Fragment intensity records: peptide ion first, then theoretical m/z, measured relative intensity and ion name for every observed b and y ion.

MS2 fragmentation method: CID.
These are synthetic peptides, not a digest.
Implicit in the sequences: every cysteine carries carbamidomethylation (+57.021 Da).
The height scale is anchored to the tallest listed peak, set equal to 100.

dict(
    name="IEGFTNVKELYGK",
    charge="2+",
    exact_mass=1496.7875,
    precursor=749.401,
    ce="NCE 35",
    mz=np.array([243.134,300.155,367.198,418.747,475.769,480.282,526.293,599.827,609.324,628.338,662.314,676.348,692.859,737.419,761.383,836.488,889.478,950.531,1018.520,1051.578,1131.604,1198.647,1255.668,1294.668,1351.689,1384.711]),
    i=np.array([3,5,7,6,2,9,5,7,12,100,2,1,19,17,4,8,2,15,7,25,10,3,19,11,3,2]),
    annotation=["b2","b3","y3","y7++","y8++","y4","y9++","y10++","y5","y11++","b6","b12++","y12++","y6","b7","y7","b8","y8","b9","y9","b10","y10","y11","b11","b12","y12"]
)

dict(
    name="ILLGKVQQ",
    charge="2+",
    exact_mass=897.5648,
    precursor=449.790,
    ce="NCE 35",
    mz=np.array([147.076,227.175,336.706,340.259,393.248,502.298,559.320,624.444,672.404,752.503,785.488]),
    i=np.array([2,45,6,9,28,1,23,1,100,7,5]),
    annotation=["y1","b2","y6++","b3","y7++","y4","y5","b6","y6","b7","y7"]
)

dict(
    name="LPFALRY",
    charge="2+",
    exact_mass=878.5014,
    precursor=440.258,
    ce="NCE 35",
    mz=np.array([182.081,211.144,335.190,338.182,349.721,358.213,383.716,429.250,451.266,522.303,669.372,698.435,766.425]),
    i=np.array([1,7,11,2,4,7,100,2,8,11,30,1,8]),
    annotation=["y1","b2","y5++","y2","b6++","b3","y6++","b4","y3","y4","y5","b6","y6"]
)

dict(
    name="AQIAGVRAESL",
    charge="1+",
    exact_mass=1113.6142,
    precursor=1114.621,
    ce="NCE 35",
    mz=np.array([384.224,419.214,540.314,696.415,731.405,767.452,802.442,896.495,915.526,983.527]),
    i=np.array([4,2,6,25,15,9,11,100,8,23]),
    annotation=["b4","y4","b6","b7","y7","b8","y8","b9","y9","b10"]
)